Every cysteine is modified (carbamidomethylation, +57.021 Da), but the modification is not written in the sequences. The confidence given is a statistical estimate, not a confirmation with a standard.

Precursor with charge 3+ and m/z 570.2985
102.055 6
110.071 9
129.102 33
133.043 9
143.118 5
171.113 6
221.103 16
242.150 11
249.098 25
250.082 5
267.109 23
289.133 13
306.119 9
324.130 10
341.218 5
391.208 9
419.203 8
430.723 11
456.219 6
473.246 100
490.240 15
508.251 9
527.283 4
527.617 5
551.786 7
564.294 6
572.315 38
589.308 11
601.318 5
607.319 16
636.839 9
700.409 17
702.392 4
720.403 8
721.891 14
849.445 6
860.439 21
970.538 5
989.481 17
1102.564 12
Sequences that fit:
1. EHGIAVLECKVPNSR (confidence 99%)
Modifications: only the fixed ones
Molecular formula: C72H121N23O23S
Calculated monoisotopic mass: 1707.8726 Da
Bond coverage: 11 of 14
Protein match: Obscurin-like protein 1 (OBSL1, O75147)
Residues: 354-368
Protein's organism: Homo sapiens
Measured neutral mass: 1707.874 Da
Identified fragments: a1+ (102.055) | imm H (110.071) | imm C(cam) (133.043) | int(GI-CO) (143.118) | int(GI) (171.113) | int(GIA) (242.150) | b2-H2O+ (249.098) | b2+ (267.109) | int(CK) (289.133) | b3-H2O+ (306.119) | b3+ (324.130) | int(GIAV) (341.218) | b4-H2O+ (419.203) | y7++ (430.723) | y4-NH3+ (456.219) | y4+ (473.246) | b5-H2O+ (490.240) | b5+ (508.251) | y14+++ (527.283) | y14+++ iso1 (527.617) | y9++ (551.786) | precursor-H2O+++ (564.294) | y5+ (572.315) | b6-H2O+ (589.308) | y10++ (601.318) | b6+ (607.319) | y11++ (636.839) | y6+ (700.409) | b7-H2O+ (702.392) | b7+ (720.403) | y13++ (721.891) | b8+ (849.445) | y7+ (860.439) | y8+ (989.481) | y9+ (1102.564)

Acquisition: Material from Homo sapiens was analysed. Digestion: trypsin. Recorded with HCD fragmentation (instrument: Q Exactive).